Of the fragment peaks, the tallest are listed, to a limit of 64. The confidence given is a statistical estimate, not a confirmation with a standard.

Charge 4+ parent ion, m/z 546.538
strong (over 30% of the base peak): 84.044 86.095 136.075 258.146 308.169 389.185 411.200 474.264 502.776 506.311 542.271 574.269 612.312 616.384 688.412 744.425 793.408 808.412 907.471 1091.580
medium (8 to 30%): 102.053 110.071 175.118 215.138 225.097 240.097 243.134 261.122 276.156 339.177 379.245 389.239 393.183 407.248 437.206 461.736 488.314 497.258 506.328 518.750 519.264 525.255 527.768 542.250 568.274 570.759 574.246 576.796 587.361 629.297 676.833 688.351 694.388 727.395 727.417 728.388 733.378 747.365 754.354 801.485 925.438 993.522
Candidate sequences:
- LGHVVMGNNAVSPYQQVIEK	very high
PTMs: none
Theoretical neutral mass: 2182.1205 Da
Bond coverage: 13 of 19
Protein: Eukaryotic translation initiation factor 3 subunit E (EIF3E, P60228)
Species: Homo sapiens
Peaks accounted for:
84.044	Imm-E-H2O
86.095	Imm-L/I
110.071	Imm-H
136.075	Imm-Y
258.146	y2-H2O
276.156	y2
308.169	b3
379.245	a4
389.185	int PYQ
389.239	y3
407.248	b4
461.736	b9^2+
488.314	y4
497.258	b10^2+
502.776	y8^2+
506.311	b5
542.271	precursor-NH3^4+
688.351	y12^2+
727.395	y6-NH3
728.388	precursor^3+
744.425	y6
808.412	b8
907.471	y7
1091.580	y9

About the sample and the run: The biological material was derived from Homo sapiens. Sample conditions: material: induced pluripotent stem cells; strain: 32R1-P32. Protease for the digest: trypsin. Mass spectrometer: TripleTOF 5600.